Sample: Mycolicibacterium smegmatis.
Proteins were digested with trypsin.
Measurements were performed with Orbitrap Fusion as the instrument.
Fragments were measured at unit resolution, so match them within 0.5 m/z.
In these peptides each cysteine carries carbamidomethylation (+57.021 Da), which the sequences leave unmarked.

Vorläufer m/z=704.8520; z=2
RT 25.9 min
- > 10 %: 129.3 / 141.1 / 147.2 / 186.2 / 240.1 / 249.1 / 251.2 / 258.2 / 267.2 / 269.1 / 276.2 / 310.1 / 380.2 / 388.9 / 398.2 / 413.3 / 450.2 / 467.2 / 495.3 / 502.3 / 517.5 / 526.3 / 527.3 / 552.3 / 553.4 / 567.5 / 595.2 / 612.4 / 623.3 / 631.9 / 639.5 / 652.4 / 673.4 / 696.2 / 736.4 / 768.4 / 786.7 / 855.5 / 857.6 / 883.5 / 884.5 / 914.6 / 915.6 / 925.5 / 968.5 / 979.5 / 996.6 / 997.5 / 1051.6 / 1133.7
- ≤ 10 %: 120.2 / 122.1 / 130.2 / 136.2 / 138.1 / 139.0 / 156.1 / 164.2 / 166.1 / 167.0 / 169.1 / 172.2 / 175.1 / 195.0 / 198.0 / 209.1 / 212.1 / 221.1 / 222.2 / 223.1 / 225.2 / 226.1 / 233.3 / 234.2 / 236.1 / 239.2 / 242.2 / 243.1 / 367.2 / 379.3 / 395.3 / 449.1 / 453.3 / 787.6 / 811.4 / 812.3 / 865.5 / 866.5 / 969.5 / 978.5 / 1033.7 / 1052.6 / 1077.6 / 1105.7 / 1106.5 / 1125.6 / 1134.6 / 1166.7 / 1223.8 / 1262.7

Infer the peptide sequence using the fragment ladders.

The precursor ion (m/z 704.8520, charge 2+) has a neutral mass of 1407.689 Da.

y series read C-terminus first; origin at water plus a proton (19.018):
y1 147.2: +128.2 = K/Q
y2 276.2: +129.0 = E
y3 413.3: +137.1 = H
y4 526.3: +113.0 = L/I
y5 673.4: +147.1 = F
y6 786.7: +113.3 = L/I
y7 857.6: +70.9 = A
y8 914.6: +57.0 = G
y9 1051.6: +137.0 = H
y10 1166.7: +115.1 = D
y11 1223.8: +57.1 = G
What is left from the last y ion to MH+: 184.9 = possibly A + N, or G + K/Q (order not shown)

b-ion series, N-terminus onward, starting at 1.007 (a proton):
b2 186.2: +185.2 = possibly A + N, or G + K/Q (order not shown)
b3 243.1: +56.9 = G
b5 495.3: +252.2 = possibly D + H (order not shown)
b6 552.3: +57.0 = G
b7 623.3: +71.0 = A
b8 736.4: +113.1 = L/I
b9 883.5: +147.1 = F
b10 996.6: +113.1 = L/I
b11 1133.7: +137.1 = H
b12 1262.7: +129.0 = E
MH+ minus water minus the last b ion: 128.0 = K/Q

From these steps alone: <gap 185.2>GDHGALFLHE(K/Q). L stands for leucine or isoleucine, which have the same mass.

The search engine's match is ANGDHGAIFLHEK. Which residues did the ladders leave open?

The gap of 185.2 is AN, calculated 185.080.
Total: 1407.690 Da calculated, 1407.689 Da from the precursor.

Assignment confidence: very strong
Identified fragments:
- imm F, 120.2
- y1-H2O, 129.3
- y1, 147.2
- b2-NH3, 169.1
- b2, 186.2
- b3-H2O, 225.2
- b3-NH3, 226.1
- b3, 243.1
- y2-H2O, 258.2
- y2, 276.2
- y3-H2O, 395.3
- y3, 413.3
- b5, 495.3
- y9-H2O++, 517.5
- y4, 526.3
- y4 isotope, 527.3
- b6, 552.3
- b11++, 567.5
- y11++, 612.4
- b7, 623.3
- b12++, 631.9
- y5, 673.4
- prec-H2O++, 696.2
- b8, 736.4
- y6, 786.7
- y6 isotope, 787.6
- a9, 855.5
- y7, 857.6
- b9-H2O, 865.5
- b9, 883.5
- b9 isotope, 884.5
- y8, 914.6
- y8 isotope, 915.6
- a10, 968.5
- b10-H2O, 978.5
- b10-NH3, 979.5
- b10, 996.6
- b10 isotope, 997.5
- y9-H2O, 1033.7
- y9, 1051.6
- y9 isotope, 1052.6
- a11, 1105.7
- b11, 1133.7
- b11 isotope, 1134.6
- y10, 1166.7
- y11, 1223.8
- b12, 1262.7